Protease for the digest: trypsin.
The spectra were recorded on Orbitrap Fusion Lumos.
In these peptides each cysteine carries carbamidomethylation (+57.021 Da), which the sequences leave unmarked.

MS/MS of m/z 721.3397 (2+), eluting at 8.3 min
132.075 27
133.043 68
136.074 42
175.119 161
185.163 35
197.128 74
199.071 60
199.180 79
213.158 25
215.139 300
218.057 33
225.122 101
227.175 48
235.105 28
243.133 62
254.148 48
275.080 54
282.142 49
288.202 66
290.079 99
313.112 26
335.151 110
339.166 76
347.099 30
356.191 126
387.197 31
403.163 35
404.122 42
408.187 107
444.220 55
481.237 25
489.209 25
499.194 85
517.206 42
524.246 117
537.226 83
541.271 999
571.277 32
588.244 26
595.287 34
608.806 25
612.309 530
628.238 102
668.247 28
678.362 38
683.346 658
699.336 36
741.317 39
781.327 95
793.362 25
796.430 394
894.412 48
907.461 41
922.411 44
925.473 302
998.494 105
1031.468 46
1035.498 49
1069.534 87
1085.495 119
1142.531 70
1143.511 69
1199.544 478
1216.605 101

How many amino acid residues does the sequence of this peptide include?
14 residues.

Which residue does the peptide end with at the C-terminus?
Arginine, written R.

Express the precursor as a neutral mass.
Using (m/z − 1.00728) × 2, the mass is 1440.665 Da.

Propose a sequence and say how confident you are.
ELGGCELAAPGPDR
Confidence in the match: 0.99

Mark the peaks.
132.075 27 ?
133.043 68 immonium C(cam)
136.074 42 ?
175.119 161 y1
185.163 35 ?
197.128 74 ?
199.071 60 ?
199.180 79 ?
213.158 25 ?
215.139 300 a2
218.057 33 internal GC
225.122 101 b2-H2O
227.175 48 ?
235.105 28 ?
243.133 62 b2
254.148 48 ?
275.080 54 internal GGC
282.142 49 b3-H2O
288.202 66 ?
290.079 99 internal CE
313.112 26 ?
335.151 110 ?
339.166 76 b4-H2O
347.099 30 internal GCE
356.191 126 ?
387.197 31 y3
403.163 35 internal CEL
404.122 42 internal GGCE
408.187 107 ?
444.220 55 y4
481.237 25 ?
489.209 25 a5
499.194 85 b5-H2O
517.206 42 b5
524.246 117 y5-NH3
537.226 83 ?
541.271 999 y5
571.277 32 ?
588.244 26 ?
595.287 34 y6-NH3
608.806 25 ?
612.309 530 y6
628.238 102 b6-H2O
668.247 28 ?
678.362 38 ?
683.346 658 y7
699.336 36 ?
741.317 39 b7-H2O
781.327 95 ?
793.362 25 ?
796.430 394 y8
894.412 48 ?
907.461 41 y9-H2O
922.411 44 ?
925.473 302 y9
998.494 105 ?
1031.468 46 ?
1035.498 49 ?
1069.534 87 ?
1085.495 119 y10
1142.531 70 y11
1143.511 69 ?
1199.544 478 y12
1216.605 101 ?

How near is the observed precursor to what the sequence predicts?
Theory gives m/z 721.3406; the error is then -1.3 ppm.

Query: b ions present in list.
b2 and b5.